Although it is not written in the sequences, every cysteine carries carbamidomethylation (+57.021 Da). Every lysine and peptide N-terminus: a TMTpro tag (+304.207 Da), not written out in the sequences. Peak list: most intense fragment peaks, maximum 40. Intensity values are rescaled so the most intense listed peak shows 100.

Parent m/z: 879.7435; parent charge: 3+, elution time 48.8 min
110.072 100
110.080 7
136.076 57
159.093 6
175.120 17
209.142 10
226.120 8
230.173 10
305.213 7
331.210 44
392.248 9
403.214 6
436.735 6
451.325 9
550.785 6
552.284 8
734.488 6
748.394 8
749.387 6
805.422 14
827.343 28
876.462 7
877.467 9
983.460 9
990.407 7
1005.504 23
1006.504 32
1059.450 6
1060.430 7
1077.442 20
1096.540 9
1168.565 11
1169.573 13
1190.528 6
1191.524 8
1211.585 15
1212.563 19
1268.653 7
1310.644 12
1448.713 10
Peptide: SCCDYSLHVDITSWYDGVR - high
Elemental formula: C108[13C]7H170N28[15N]2O37S2
Monoisotopic mass: 2636.1960 Da
Error: +4.8 ppm
Backbone bonds with an ion: 12 of 18
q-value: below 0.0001
Protein match: Dihydropyrimidinase-related protein 1 (Crmp1, P97427)
Position in protein: 131-149
Precursor neutral mass: 2636.209 Da
Peak identities: imm. H (110.072) | imm. Y (136.076) | imm. W (159.093) | y1 (175.120) | y3 (331.210) | b1 (392.248) | b2 (552.284) | b4 (827.343) | y8 (983.460) | b5 (990.407) | b6 (1077.442) | y9 (1096.540) | b7 (1190.528) | b7 13C (1191.524) | y10 (1211.585) | y11 (1310.644)

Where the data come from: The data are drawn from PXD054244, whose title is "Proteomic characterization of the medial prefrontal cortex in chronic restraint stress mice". The sample comes from Mus musculus. Sample conditions: material: medial prefrontal cortex. Peptides were generated by digestion with trypsin. Mass spectrometer used: Orbitrap Fusion Lumos.